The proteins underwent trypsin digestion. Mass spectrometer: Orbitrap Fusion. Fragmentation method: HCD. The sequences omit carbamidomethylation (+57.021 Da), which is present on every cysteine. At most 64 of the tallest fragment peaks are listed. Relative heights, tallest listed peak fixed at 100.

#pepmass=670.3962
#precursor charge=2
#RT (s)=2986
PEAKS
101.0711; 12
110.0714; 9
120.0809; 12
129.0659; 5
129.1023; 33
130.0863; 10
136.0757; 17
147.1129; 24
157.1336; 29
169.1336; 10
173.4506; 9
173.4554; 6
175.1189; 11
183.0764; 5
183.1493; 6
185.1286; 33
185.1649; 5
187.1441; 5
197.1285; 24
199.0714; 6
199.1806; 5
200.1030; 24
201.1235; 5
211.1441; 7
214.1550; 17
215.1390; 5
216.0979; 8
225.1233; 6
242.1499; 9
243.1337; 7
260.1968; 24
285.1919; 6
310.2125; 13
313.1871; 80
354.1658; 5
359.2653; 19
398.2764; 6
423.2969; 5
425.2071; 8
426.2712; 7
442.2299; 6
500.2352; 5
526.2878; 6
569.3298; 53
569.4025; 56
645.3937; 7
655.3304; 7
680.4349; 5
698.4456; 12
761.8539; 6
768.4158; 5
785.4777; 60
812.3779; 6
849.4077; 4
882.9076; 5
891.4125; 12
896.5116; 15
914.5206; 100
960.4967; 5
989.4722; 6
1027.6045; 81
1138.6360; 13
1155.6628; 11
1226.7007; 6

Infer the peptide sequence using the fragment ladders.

Precursor: m/z 670.3962; charge: 2+; neutral mass: 1338.778 Da.

The y series is read from the C-terminus and starts from water plus a proton (19.018):
y1 147.1129: +128.0951 = K
y2 260.1968: +113.0839 = L/I
y3 359.2653: +99.0685 = V
y5 569.4025: +210.1372 = possibly L/I + P (order not shown)
y6 698.4456: +129.0431 = E
y7 785.4777: +87.0321 = S
y8 914.5206: +129.0429 = E
y9 1027.6045: +113.0839 = L/I
y10 1155.6628: +128.0583 = Q
y11 1226.7007: +71.0379 = A
The gap from the last y ion to the whole peptide (MH+) is 113.08, which corresponds to L/I

b ions: N-terminus first, starting mass one proton (1.007):
b2 185.1286: +184.1213 = possibly A + L/I (order not shown)
b3 313.1871: +128.0585 = Q
b4 426.2712: +113.0841 = L/I

That gives LAQLESE[210.1372]VLK; these steps do not settle the rest. I and L are not distinguished.

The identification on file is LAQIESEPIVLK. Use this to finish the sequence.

PI accounts for the 210.1372 gap (calc. 210.137).
The whole peptide comes to 1338.776 Da, against 1338.778 measured.

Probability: 99%
Fragment ions: 101.0711 -> imm. Q, 129.1023 -> y1-H2O, 130.0863 -> y1-NH3, 147.1129 -> y1, 157.1336 -> a2, 183.1493 -> internal PI-CO, 185.1286 -> b2, 200.1030 -> internal AQ, 211.1441 -> internal PI, 214.1550 -> internal QI-CO, 215.1390 -> internal IE-CO, 225.1233 -> internal IE-H2O, 242.1499 -> internal QI, 243.1337 -> internal IE, 260.1968 -> y2, 285.1919 -> a3, 310.2125 -> internal PIV, 313.1871 -> b3, 359.2653 -> y3, 398.2764 -> a4, 423.2969 -> internal PIVL, 426.2712 -> b4, 442.2299 -> internal AQIE, 569.3298 -> y10-H2O²⁺, 569.4025 -> y5, 680.4349 -> y6-H2O, 698.4456 -> y6, 785.4777 -> y7, 896.5116 -> y8-H2O, 914.5206 -> y8, 1027.6045 -> y9, 1138.6360 -> y10-NH3, 1155.6628 -> y10, 1226.7007 -> y11